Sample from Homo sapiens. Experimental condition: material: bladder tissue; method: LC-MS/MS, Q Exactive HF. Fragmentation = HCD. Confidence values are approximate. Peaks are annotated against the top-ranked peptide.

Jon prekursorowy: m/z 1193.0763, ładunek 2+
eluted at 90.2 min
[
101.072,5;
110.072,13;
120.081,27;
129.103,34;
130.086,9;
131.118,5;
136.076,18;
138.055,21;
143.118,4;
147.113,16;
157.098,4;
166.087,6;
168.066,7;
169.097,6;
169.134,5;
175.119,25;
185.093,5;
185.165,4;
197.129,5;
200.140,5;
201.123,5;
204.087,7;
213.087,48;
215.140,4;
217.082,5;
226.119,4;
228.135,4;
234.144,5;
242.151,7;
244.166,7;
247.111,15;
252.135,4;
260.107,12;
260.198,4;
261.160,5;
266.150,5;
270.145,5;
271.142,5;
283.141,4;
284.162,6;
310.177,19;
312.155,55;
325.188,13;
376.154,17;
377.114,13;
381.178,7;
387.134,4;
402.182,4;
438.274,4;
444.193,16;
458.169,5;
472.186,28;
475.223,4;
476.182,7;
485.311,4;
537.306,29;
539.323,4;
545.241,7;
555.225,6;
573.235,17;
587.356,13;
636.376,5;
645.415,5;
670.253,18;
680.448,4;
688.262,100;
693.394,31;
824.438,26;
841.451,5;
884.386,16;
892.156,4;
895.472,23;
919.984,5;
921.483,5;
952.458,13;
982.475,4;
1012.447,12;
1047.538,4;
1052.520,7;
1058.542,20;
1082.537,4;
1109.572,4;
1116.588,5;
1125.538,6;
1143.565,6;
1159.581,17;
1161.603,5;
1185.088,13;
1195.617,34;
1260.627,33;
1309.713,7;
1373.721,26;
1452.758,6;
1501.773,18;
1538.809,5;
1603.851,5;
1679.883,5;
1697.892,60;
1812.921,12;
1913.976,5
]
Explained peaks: 688.262: b6 | 1697.892: y15 | 312.155: b3 | 213.087: b2 | 129.103: y1-H2O | 1260.627: y11 | 693.394: y6 | 537.306: y4 | 472.186: b4 | 824.438: y7 | 1373.721: y12 | 895.472: y8 | 1058.542: y9 | 310.177: y2 | 1501.773: y13 | 136.076: immonium Y | 670.253: b6-H2O | 573.235: b5 | 1159.581: y10 | 147.113: y1 | 444.193: a4 | 884.386: b8 | 325.188: int(PVQ) | 377.114: int(C[+57.0215]TD) | 1812.921: y16 | 1012.447: b9 | 260.107: int(VC[+57.0215]) | 130.086: y1-NH3 | 242.151: int(QL) | 476.182: int(DVC[+57.0215]T) | 545.241: a5 | 555.225: b5-H2O | 1125.538: b10 | 284.162: a3 | 636.376: y5 | 1679.883: y15-H2O | 185.093: a2 | 197.129: int(PV) | 200.140: int(VQ-CO) | 217.082: int(TD) | 169.134: int(PV-CO) | 101.072: immonium Q | 1913.976: y17 | 271.142: int(GVN) | 539.323: int(PVQLT) | 438.274: int(PVQL) | 228.135: int(VQ) | 157.098: int(GV) | 215.140: int(LT) | 402.182: int(MGVN)
Sequence: PDVC[+57.0215]TDPVQLTTYAMGVNIYK
P(correct): 0.99
PTMs: carbamidomethylation on C4 | Explained intensity: 69% | Backbone bonds with an ion: 17 of 20 | From protein: Large ribosomal subunit protein mL54 (MRPL54, Q6P161) | Location: 59-79 | Measured neutral mass: 2384.138 Da